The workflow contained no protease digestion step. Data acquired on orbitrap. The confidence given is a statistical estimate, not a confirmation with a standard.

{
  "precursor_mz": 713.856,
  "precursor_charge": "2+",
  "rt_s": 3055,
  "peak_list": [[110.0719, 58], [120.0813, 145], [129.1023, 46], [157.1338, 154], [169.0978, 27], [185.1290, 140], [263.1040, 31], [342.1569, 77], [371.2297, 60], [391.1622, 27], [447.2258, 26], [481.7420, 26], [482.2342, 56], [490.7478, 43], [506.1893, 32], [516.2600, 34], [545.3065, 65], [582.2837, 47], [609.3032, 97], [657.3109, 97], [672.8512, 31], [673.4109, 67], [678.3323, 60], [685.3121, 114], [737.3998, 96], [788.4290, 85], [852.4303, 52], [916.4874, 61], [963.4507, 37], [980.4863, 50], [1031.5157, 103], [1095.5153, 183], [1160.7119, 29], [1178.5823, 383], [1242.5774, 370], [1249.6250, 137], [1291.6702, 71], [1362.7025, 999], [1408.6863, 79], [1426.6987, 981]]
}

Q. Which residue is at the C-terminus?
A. Residue: leucine or isoleucine (L/I).

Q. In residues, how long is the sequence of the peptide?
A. 12 residues.

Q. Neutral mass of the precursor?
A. 1425.697 Da [(m/z − 1.00728) × 2].

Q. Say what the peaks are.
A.
609.3032  y5
737.3998  y6
852.4303  y7
980.4863  y8
490.7478  y8²⁺
1095.5153  y9
1242.5774  y10
678.3323  y11²⁺
185.1290  b2
447.2258  b4
545.3065  y5-CH4SO
788.4290  y7-CH4SO
916.4874  y8-CH4SO
963.4507  y8-NH3
481.7420  y8-H2O²⁺
482.2342  y8-NH3²⁺
1031.5157  y9-CH4SO
1178.5823  y10-CH4SO
1291.6702  y11-CH4SO
157.1338  a2
1426.6987  precursor
391.1622  int. FDQ
506.1893  int. FDQD
120.0813  imm. F

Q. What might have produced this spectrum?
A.
- ALFDQDKSSM(+15.99)RL [99%]

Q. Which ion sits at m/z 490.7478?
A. That's y8²⁺ at m/z 490.7478, in other words the last 8 residues (QDKSSMRL), charge 2+.

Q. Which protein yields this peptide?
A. Copine-2 (CPNE2, Q96FN4), residues 94 to 105.

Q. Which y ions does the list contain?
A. y5, y6, y7, y8, y9, y10 and y11.